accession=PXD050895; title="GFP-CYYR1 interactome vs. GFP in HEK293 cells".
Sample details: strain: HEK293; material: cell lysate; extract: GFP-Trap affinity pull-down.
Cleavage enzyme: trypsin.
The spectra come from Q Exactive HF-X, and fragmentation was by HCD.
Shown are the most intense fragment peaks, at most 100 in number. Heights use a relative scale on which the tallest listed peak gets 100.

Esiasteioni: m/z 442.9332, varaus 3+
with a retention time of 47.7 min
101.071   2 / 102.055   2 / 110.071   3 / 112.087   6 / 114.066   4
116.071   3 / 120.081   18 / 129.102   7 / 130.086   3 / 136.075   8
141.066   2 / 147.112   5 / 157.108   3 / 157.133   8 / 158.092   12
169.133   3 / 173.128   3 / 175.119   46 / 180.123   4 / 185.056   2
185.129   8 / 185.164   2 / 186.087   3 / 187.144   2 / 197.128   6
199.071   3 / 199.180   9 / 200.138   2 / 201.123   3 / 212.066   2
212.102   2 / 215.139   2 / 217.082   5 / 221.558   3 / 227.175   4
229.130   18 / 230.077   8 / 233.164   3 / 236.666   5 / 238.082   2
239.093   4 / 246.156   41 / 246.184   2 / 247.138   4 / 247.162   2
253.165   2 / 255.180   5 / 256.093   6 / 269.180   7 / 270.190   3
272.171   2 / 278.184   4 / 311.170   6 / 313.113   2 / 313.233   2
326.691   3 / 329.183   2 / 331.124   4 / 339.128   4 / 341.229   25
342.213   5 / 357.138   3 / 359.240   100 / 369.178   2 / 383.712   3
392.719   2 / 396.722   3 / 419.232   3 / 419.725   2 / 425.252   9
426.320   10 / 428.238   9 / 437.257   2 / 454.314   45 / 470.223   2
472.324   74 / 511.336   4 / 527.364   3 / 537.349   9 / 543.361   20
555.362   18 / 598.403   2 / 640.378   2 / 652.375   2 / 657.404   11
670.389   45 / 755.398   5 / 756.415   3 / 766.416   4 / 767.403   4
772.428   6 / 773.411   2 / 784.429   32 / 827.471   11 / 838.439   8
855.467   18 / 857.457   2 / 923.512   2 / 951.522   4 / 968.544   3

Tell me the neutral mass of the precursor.
1325.778 Da, calculated as (m/z − 1.00728) × 3.

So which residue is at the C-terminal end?
Arginine, i.e. R.

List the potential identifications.
RIALTDNALIAR
Probability correct: 99%
Not ruled out: none in contention

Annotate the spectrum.
359.240 y3, 472.324 y4, 175.119 y1, 670.389 b6, 454.314 b4, 246.156 y2, 784.429 b7, 341.229 b3, 543.361 y5, 229.130 y2-NH3, 855.467 b8, 555.362 b5, 158.092 y1-NH3, 827.471 a8, 657.404 y6, 426.320 a4, 199.180 int. LI-CO, 537.349 b5-H2O, 428.238 b8^2+, 230.077 int. DN, 157.133 int. IA-CO, 185.129 int. IA, 838.439 b8-NH3, 269.180 b5-H2O^2+, 772.428 y7, 197.128 int. LT-H2O, 112.087 imm(R-NH3), 755.398 y7-NH3, 342.213 y3-NH3, 217.082 int. TD, 236.666 y4^2+, 227.175 int. LI, 767.403 b7-NH3, 331.124 int. TDN, 278.184 b5^2+, 951.522 b9-NH3, 766.416 b7-H2O, 180.123 y3^2+, 326.691 b6-H2O^2+, 383.712 b7-H2O^2+, 419.232 b8-H2O^2+, 527.364 a5, 968.544 b9, 186.087 int. NA, 157.108 y1-H2O, 270.190 b2, 199.071 int. TD-H2O, 187.144 int. LT-CO, 392.719 b7^2+, 652.375 b6-H2O, 640.378 y6-NH3, 437.257 p-NH3^3+, 313.233 a3, 215.139 int. LT, 253.165 b2-NH3, 419.725 b8-NH3^2+, 313.113 int. TDN-H2O

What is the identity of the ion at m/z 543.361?
Ion y5 is the peak at m/z 543.361: the last 5 residues (ALIAR), charge 1+.